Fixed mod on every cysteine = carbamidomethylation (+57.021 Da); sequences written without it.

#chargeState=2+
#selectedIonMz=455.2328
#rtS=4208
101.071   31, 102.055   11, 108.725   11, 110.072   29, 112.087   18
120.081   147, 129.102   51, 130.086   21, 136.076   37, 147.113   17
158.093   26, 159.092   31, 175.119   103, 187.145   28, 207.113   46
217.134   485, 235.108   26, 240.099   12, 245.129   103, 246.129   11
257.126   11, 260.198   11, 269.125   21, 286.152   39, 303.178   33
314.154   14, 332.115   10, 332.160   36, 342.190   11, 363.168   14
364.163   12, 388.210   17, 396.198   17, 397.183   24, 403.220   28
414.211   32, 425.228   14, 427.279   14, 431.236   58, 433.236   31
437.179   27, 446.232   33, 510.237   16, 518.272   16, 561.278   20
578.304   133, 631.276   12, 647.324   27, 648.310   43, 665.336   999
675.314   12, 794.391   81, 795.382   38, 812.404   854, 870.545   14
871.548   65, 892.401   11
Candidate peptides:
1. PFSFQQR - 0.99
Mods: none | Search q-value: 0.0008 | Taxon: Saccharomyces cerevisiae | Order not shown by the fragments: none
Ions assigned:
m/z 101.071: imm(Q)
m/z 112.087: imm(R-17)
m/z 120.081: imm(F)
m/z 158.093: y_1-17
m/z 175.119: y_1
m/z 207.113: int. FS-28
m/z 217.134: a_2
m/z 235.108: int. FS
m/z 245.129: b_2
m/z 257.126: int. QQ
m/z 286.152: y_2-17
m/z 303.178: y_2
m/z 314.154: b_3-18
m/z 332.160: b_3
m/z 363.168: int. SFQ
m/z 414.211: y_3-17
m/z 431.236: y_3
m/z 510.237: int. FSFQ
m/z 561.278: y_4-17
m/z 578.304: y_4
m/z 647.324: y_5-18
m/z 648.310: y_5-17
m/z 665.336: y_5
m/z 794.391: y_6-18
m/z 795.382: y_6-17
m/z 812.404: y_6

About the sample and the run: Sampled organism(s): Saccharomyces cerevisiae. Conditions of this sample: material: mitochondria. Proteins were digested with trypsin. Spectrometer: Orbitrap Exploris 480.